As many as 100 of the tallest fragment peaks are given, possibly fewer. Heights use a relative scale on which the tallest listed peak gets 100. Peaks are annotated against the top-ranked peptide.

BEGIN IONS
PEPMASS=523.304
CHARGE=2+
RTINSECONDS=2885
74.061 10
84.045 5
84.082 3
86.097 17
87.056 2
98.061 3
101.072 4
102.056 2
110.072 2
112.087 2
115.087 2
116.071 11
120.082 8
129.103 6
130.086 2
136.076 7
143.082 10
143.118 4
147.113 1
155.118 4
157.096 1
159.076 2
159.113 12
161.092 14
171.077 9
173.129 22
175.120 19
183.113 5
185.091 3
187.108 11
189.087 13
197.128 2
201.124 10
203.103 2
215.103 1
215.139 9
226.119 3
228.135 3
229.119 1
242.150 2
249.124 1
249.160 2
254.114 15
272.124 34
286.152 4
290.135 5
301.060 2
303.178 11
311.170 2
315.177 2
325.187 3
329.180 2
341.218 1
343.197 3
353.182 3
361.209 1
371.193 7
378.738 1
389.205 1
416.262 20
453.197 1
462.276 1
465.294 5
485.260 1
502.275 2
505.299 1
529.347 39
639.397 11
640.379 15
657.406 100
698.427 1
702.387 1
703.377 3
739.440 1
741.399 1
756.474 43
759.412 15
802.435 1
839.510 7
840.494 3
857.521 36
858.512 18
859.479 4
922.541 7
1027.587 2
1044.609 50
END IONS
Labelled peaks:
  175.120 y1
  303.178 y2
  416.262 y3
  529.347 y4
  657.406 y5
  756.474 y6
  378.738 y6(2+)
  857.521 y7
  189.087 b2
  290.135 b3
  389.205 b4
  286.152 y2-NH3
  640.379 y5-NH3
  739.440 y6-NH3
  839.510 y7-H2O
  840.494 y7-NH3
  171.077 b2-H2O
  272.124 b3-H2O
  371.193 b4-H2O
  161.092 a2
  361.209 a4
  173.129 TV-CO internal
  183.113 TV-H2O internal
  185.091 TT-H2O internal
  201.124 TV internal
  203.103 TT internal
  228.135 VQ internal
  242.150 QL internal
  311.170 TVQ-H2O internal
  329.180 TVQ internal
  341.218 VQL internal
  74.061 Imm-T
  84.045 Imm-Q-NH3
  86.097 Imm-L/I
  101.072 Imm-Q
  112.087 Imm-R-NH3
Candidates, best first:
* STTVQLIQR: 0.99
Modified residues: none; Formula: C44H80N14O15; Monoisotopic mass: 1044.5928 Da; Source protein: Phosphatidylcholine translocator ABCB4 (ABCB4, P21439); Protein positions: 436-444; Measured neutral mass: 1044.593 Da; Residues whose order the peaks leave open: S1-T2

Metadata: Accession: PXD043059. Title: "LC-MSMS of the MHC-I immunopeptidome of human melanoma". Sample from Homo sapiens. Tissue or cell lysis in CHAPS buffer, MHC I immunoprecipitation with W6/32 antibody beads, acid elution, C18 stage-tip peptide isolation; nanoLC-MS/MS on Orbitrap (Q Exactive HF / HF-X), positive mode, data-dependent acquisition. Sample conditions: extract: MHC class I immunoprecipitated peptides. Protease: none.